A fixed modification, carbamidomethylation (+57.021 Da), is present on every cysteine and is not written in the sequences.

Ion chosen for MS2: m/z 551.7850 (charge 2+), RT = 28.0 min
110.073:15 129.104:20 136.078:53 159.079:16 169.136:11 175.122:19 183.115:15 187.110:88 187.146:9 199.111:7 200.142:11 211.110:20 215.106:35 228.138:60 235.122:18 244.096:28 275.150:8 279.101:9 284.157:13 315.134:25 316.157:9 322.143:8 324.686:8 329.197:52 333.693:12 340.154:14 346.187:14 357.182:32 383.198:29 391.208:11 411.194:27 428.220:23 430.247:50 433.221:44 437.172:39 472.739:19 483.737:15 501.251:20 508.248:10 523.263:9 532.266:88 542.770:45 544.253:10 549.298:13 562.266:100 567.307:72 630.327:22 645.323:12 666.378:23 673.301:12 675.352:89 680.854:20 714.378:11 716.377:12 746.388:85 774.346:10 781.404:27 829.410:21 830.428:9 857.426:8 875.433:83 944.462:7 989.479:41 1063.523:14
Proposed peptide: INEAIESGNR
Confidence in the match: 99%
Mods: none; Calculated mass: 1101.5415 Da; Intensity explained: 42%; Bond coverage: 8 of 9; Neutral mass: 1101.555 Da
Fragment assignments:
175.122 → y1
200.142 → a2
211.110 → b2-NH3
228.138 → b2
244.096 → internal NE
315.134 → internal NEA
340.154 → b3-NH3
346.187 → y3
357.182 → b3
411.194 → b4-NH3
428.220 → b4
433.221 → y4
544.253 → y5-H2O
562.266 → y5
675.352 → y6
746.388 → y7
857.426 → y8-H2O
875.433 → y8
989.479 → y9
Probably co-isolated: TGYDVHTPGR/2 at m/z 551.78, with b2 159.079, b3 322.143, y3 329.197, y4 430.247, b4 437.172, y5 567.307, y6 666.378, b6 673.301, y7 781.404

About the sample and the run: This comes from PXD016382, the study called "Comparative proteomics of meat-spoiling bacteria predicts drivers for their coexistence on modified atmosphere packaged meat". The sample: material: bacterial cells; medium: meat simulation medium; time: exponential growth phase. Protease: trypsin. Mass spectrometer: Q Exactive HF-X. Fragmentation method: HCD.